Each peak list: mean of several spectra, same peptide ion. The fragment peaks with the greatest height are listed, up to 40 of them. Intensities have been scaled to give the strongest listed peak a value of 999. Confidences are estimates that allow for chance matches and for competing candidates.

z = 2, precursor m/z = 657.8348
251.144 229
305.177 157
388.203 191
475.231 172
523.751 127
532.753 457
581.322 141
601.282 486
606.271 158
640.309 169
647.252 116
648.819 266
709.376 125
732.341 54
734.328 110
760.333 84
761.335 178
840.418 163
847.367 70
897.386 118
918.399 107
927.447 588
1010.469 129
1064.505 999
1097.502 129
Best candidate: LHHSMQYLSAK, 0.99
Modifications: none | Molecular formula: C58H91N17O16S | Calculated mass: 1313.6550 Da
Fragment annotation: {"305.177": "y3", "581.322": "y5", "709.376": "y6", "840.418": "y7", "927.447": "y8", "1064.505": "y9", "532.753": "y9^2+", "601.282": "y10^2+", "251.144": "b2", "388.203": "b3", "475.231": "b4", "606.271": "b5", "734.328": "b6", "897.386": "b7", "1010.469": "b8", "1097.502": "b9", "523.751": "y9-H2O^2+", "648.819": "prec-H2O^2+"}

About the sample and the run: The sample was taken from Zea mays. The technique used to fragment the peptides was CID.